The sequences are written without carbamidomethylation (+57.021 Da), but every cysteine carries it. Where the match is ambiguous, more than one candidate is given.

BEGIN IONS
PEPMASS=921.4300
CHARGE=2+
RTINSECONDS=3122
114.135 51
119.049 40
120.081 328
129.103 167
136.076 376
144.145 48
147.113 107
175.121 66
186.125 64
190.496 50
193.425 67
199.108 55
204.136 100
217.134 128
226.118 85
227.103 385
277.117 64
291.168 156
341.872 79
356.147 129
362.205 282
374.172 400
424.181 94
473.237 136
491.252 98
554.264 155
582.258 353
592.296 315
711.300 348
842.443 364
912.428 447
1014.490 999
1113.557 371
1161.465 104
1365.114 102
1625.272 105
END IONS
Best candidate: EPEPFEVGDHLTEASGK
ID confidence: high
Alternatives: nothing close
Elemental formula: C80H120N20O30
Theoretical neutral mass: 1840.8479 Da
Mass error: -1.3 ppm
Intensity explained: 78%
From protein: Chromodomain-helicase-DNA-binding protein 1-like (CHD1L, Q86WJ1)
Residues: 332-348
Taxon: Homo sapiens
Observed mass: 1840.845 Da
Order not fixed by the main ion series: E1-P2, P4-E6, G8-D9, H10-L11
Assigned peaks:
147.113  y1 +K
204.136  y2 +G
291.168  y3 +S
362.205  y4 +A
491.252  y5 +E
592.296  y6 +T
842.443  y8 +HL
1014.490  y10 +GD
1113.557  y11 +V
227.103  b2 +EP
356.147  b3 +E
129.103  y1-H2O
186.125  y2-H2O
473.237  y5-H2O
582.258  b5-H2O
711.300  b6-H2O
199.108  a2
912.428  precursor-H2O^2
374.172  int(EPF)
120.081  immonium F

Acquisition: Organism(s): Homo sapiens. The experiment used HCD for fragmentation.